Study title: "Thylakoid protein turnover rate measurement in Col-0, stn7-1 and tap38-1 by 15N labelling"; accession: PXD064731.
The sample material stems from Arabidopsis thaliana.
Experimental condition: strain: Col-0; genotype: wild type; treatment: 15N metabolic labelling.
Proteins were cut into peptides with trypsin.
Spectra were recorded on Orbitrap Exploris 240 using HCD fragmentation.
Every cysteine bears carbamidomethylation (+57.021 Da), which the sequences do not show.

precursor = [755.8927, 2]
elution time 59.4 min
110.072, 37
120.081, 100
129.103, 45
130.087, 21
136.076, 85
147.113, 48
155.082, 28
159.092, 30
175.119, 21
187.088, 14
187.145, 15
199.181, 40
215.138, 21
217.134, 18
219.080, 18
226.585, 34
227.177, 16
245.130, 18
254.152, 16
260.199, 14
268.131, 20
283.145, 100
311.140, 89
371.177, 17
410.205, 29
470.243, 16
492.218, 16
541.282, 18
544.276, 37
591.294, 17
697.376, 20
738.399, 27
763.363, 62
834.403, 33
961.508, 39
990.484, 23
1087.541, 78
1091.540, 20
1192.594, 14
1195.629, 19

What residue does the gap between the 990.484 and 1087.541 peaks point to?
gap=97.057; residue=proline (P); residue mass=97.053

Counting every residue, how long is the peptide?
Number of residues: 13.

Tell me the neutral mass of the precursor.
The neutral mass is 1509.771 Da, from (m/z − 1.00728) × 2.

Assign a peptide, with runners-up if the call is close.
FYLPGVAPQDFEK 99%

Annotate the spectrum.
120.081 (imm F) | 129.103 (y1-H2O) | 130.087 (y1-NH3) | 136.076 (imm Y) | 147.113 (y1) | 155.082 (internal PG) | 254.152 (internal PGV) | 283.145 (a2) | 311.140 (b2) | 544.276 (y10++) | 763.363 (y6) | 834.403 (y7) | 990.484 (y9) | 1087.541 (y10)

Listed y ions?
y1, y6, y7, y9 and y10.